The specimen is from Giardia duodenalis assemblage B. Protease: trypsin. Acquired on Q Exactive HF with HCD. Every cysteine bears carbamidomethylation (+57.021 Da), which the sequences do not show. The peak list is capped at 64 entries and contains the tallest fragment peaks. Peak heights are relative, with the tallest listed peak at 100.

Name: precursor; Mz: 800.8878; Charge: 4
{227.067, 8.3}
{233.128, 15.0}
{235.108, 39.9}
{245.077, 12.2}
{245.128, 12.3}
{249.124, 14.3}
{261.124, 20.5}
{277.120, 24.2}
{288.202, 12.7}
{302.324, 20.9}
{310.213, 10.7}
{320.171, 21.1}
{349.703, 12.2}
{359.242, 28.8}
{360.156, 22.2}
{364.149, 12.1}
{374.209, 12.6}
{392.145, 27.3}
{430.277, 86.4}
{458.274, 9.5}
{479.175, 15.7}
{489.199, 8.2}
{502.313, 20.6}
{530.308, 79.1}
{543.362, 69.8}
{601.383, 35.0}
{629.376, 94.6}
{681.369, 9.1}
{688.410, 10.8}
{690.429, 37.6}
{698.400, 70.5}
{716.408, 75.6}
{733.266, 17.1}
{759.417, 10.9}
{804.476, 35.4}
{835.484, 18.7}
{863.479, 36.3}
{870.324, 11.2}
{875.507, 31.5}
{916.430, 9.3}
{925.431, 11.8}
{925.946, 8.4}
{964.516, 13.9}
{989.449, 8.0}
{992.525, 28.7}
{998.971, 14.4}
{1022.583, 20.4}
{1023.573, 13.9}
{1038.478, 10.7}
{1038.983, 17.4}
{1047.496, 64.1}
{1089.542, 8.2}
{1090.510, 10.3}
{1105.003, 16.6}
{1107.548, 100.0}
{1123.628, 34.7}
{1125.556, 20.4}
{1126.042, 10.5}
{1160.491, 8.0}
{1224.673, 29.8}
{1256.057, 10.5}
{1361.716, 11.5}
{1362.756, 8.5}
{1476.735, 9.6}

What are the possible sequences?
1) RYPIVSFEDPFDEEDHTTFANFLAALR (confidence 99%)

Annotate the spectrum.
internal ED-H2O (227.067), internal YP-CO (233.128), internal SF (235.108), internal ED (245.077), internal PF (245.128), internal TF (249.124), internal YP (261.124), internal FE (277.120), y2 (288.202), internal PIV (310.213), b2 (320.171), b6-H2O++ (349.703), y3 (359.242), internal DPF (360.156), internal SFE (364.149), internal YPI (374.209), internal FED (392.145), y4 (430.277), internal SFED (479.175), internal FEDP (489.199), a4 (502.313), b4 (530.308), y5 (543.362), a5 (601.383), b5 (629.376), y12++ (681.369), a6 (688.410), y6 (690.429), b6-H2O (698.400), b6 (716.408), internal PFDEED (733.266), y7 (804.476), a7 (835.484), b7 (863.479), y8 (875.507), y16-H2O++ (916.430), y16++ (925.431), b8 (992.525), y17++ (998.971), y9 (1022.583), y18-NH3++ (1038.983), y18++ (1047.496), b9-H2O (1089.542), b9-NH3 (1090.510), y19++ (1105.003), b9 (1107.548), y10 (1123.628), y11 (1224.673), b21++ (1256.057), y12 (1361.716)

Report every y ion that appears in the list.
y2, y3, y4, y5, y6, y7, y8, y9, y10, y11, y12, y16, y17, y18 and y19.